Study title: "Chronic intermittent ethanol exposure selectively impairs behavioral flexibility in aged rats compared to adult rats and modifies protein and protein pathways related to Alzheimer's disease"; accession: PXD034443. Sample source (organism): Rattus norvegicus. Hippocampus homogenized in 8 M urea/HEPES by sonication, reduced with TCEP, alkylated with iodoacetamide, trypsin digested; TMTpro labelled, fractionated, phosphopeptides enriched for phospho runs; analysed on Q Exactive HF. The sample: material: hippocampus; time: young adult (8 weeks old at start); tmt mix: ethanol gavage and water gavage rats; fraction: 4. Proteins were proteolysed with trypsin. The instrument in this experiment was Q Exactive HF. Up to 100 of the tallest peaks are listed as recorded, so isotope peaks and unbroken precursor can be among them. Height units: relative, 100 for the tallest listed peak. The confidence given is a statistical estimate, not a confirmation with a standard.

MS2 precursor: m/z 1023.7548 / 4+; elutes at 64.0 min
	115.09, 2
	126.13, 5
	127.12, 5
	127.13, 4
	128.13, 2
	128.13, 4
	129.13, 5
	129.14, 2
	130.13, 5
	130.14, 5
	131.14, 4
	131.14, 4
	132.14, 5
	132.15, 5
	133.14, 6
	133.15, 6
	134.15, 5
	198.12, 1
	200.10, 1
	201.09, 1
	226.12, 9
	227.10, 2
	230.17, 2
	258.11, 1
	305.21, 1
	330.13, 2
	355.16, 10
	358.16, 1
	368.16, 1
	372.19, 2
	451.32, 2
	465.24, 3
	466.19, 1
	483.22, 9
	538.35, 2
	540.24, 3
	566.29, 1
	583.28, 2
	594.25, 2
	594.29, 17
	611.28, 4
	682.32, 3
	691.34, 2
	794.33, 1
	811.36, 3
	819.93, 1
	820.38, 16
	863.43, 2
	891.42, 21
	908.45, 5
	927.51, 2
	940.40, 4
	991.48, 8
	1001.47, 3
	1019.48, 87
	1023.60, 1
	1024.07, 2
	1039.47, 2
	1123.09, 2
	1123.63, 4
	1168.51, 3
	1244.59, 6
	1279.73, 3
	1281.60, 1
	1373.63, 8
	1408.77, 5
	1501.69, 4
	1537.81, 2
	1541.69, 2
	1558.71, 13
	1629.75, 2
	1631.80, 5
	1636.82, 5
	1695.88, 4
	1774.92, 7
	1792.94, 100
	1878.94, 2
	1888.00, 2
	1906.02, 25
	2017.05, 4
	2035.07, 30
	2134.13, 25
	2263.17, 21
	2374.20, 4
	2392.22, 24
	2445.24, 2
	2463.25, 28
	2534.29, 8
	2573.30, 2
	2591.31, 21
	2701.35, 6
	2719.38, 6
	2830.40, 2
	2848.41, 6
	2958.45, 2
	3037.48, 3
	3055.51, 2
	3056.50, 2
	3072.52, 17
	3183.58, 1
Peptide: [+304.2071]-C[+57.0215]EPEAQPQEQGAAEEVELPGTEERPVSSSQSK[+304.2071]
How sure: 0.99
Modifications: a TMTpro tag on the N-terminus, carbamidomethylation on C1 and a TMTpro tag on K32 | Elemental formula: C158[13C]14H277N43[15N]4O65S | Precursor error: +0.4 ppm | Backbone bonds with an ion: 26 of 31 | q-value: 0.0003 | Precursor neutral mass: 4090.990 Da | Order not fixed by the main ion series: P7-Q8, P25-V26, S27-Q30
Assigned peaks: tag reporter (126.13) | tag reporter (127.12) | tag reporter (127.13) | tag reporter (128.13) | tag reporter (128.13) | tag reporter (129.13) | tag reporter (129.14) | tag reporter (130.13) | tag reporter (130.14) | tag reporter (131.14) | tag reporter (131.14) | tag reporter (132.14) | tag reporter (132.15) | tag reporter (133.14) | tag reporter (133.15) | tag reporter (134.15) | QP-28 internal (198.12) | AQ internal (200.10) | EA internal (201.09) | QP internal (226.12) | EP internal (227.10) | QE internal (258.11) | cleaved tag (305.21) | AEE internal (330.13) | PQE internal (355.16) | EEV internal (358.16) | y1 (451.32) | b1 (465.24) | QPQE internal (483.22) | y2 (538.35) | PQEQG internal (540.24) | a2 (566.29) | b2 (594.29) | PQEQGA internal (611.28) | b3 (691.34) | y12^2+ (819.93) | b4 (820.38) | a5 (863.43) | b5 (891.42) | y6 (927.51) | a6 (991.48) | b6-18 (1001.47) | b6 (1019.48) | y18-18^2+ (1123.09) | y8 (1123.63) | b8 (1244.59) | y9 (1279.73) | b9 (1373.63) | y10 (1408.77) | b10 (1501.69) | y11 (1537.81) | b11-17 (1541.69) | b11 (1558.71) | b12 (1629.75) | y28^2+ (1636.82) | y13 (1695.88) | y14-18 (1774.92) | y14 (1792.94) | y15-18 (1888.00) | y15 (1906.02) | y16-18 (2017.05) | y16 (2035.07) | y17 (2134.13) | y18 (2263.17) | y19-18 (2374.20) | y19 (2392.22) | y20-18 (2445.24) | y20 (2463.25) | y21 (2534.29) | y22-18 (2573.30) | y22 (2591.31) | y23-18 (2701.35) | y23 (2719.38) | y24-18 (2830.40) | y24 (2848.41) | y25-18 (2958.45) | y26-18 (3055.51) | y26-18 iso1 (3056.50) | y27-18 (3183.58)